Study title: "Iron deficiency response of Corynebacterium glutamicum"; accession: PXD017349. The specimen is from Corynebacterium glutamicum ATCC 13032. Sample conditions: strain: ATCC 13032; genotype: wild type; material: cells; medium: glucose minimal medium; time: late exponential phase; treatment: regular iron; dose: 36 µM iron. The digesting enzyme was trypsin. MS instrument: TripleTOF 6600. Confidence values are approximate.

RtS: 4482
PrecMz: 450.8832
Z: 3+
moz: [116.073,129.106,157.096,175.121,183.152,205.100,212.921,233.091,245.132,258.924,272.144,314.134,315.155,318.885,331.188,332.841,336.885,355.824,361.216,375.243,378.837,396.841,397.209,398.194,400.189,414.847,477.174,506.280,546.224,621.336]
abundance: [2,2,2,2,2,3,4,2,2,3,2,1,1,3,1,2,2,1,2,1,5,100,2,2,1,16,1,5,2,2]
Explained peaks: 175.12 y1 | 205.10 a2 | 233.09 b2 | 245.13 y4-NH3²⁺ | 506.28 y4 | 546.22 b5
Plausible peptides:
* TMTDPIADMLSR, good
PTMs: none
Formula: C55H95N15O20S2
Mass error: -3.1 ppm
Matched intensity: 9%
Bond coverage: 4 of 11
Neutral mass: 1349.628 Da